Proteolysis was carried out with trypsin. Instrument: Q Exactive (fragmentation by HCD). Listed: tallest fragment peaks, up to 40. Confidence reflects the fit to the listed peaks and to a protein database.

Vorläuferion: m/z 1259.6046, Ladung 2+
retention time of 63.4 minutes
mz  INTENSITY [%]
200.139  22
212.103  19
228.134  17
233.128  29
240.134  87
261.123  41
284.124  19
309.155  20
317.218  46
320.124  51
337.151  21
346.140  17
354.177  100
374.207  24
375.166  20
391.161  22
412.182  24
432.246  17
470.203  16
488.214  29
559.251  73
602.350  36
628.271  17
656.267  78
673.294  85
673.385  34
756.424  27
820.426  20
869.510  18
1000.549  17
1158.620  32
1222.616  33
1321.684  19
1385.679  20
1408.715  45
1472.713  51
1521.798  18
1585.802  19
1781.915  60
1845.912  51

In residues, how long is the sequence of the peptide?
The peptide is 24 residues long.

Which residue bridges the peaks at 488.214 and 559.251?
Here the gap is 71.037, a match for alanine (A) with its residue mass of 71.037.

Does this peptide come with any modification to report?
Reportable modification: yes; oxidation on M17.

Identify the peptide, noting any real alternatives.
FGDPAANPYLSYSAMLM[Oxidation]AGLDGIK
Assignment confidence: 95%

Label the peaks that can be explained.
354.18 [int(PAAN)], 240.13 [int(PAA)], 673.29 [b7+], 656.27 [b7-NH3+], 559.25 [b6+], 1781.92 [y17-CH4SO+], 320.12 [b3+], 1472.71 [y14+], 1845.91 [y17+], 317.22 [y3+], 1408.72 [y14-CH4SO+], 261.12 [int(PY)], 602.35 [y6+], 673.39 [y7+], 1222.62 [y12+], 1158.62 [y12-CH4SO+], 488.21 [b5+], 233.13 [int(PY-CO)], 756.42 [y8-CH4SO+], 374.21 [int(PYL)], 1385.68 [y13+], 375.17 [int(NPY)], 820.43 [y8+], 1321.68 [y13-CH4SO+], 284.12 [int(DPA)], 1585.80 [y15+], 212.10 [int(NP)], 869.51 [y9-CH4SO+], 1521.80 [y15-CH4SO+], 432.25 [y4+], 1000.55 [y10-CH4SO+], 470.20 [b5-H2O+]